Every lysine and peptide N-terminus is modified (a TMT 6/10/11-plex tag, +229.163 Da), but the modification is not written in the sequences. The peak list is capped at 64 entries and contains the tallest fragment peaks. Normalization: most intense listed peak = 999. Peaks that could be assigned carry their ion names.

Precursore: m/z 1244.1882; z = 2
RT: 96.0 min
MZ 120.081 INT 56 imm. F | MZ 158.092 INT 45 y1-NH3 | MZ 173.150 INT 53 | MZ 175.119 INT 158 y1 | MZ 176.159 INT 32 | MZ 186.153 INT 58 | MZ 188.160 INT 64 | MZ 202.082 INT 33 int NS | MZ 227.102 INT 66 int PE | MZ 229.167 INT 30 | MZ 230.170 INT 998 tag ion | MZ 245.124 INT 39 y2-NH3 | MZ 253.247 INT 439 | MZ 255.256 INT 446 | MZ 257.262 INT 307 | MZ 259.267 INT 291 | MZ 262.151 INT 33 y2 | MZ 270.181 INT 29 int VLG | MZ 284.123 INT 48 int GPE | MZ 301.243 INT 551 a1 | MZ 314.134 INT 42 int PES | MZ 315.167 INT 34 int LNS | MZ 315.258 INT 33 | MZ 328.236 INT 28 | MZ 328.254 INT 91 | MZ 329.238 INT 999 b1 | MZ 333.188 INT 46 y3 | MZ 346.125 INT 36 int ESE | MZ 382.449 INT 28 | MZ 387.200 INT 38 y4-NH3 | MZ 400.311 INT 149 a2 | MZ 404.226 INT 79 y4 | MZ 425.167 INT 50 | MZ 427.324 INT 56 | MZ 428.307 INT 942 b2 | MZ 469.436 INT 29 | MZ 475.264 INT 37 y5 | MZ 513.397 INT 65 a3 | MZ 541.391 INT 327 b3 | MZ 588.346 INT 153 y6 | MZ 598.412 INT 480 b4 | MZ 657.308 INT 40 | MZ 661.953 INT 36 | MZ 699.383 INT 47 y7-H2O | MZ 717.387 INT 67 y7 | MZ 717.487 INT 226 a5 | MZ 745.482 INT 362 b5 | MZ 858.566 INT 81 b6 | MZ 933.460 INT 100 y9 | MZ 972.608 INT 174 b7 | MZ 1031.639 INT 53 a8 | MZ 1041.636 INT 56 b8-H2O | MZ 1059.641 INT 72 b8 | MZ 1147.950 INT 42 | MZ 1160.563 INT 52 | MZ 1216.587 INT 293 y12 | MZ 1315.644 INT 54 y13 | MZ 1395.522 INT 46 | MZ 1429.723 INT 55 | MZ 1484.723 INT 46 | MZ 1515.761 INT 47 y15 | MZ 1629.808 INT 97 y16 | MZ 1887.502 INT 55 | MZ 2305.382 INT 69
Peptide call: VVLGFLNSLVGPESEELAAASR (near certain)
Calculated mass: 2486.3583 Da
Error: +1.4 ppm
Bonds covered: 18 of 21
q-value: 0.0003
Protein: Protein disulfide-isomerase (KIW84_057702, A0A9D4X3V5)
Taxon: Pisum sativum
Observed mass: 2486.362 Da
Residues whose order the peaks leave open: G11-E13, S14-E15

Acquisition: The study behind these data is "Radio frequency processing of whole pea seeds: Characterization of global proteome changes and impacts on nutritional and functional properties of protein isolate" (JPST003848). The sample is from Lathyrus oleraceus subsp. oleraceus. Sample conditions: material: seed protein isolate. Cleaved with trypsin. Instrument of acquisition: Q Exactive.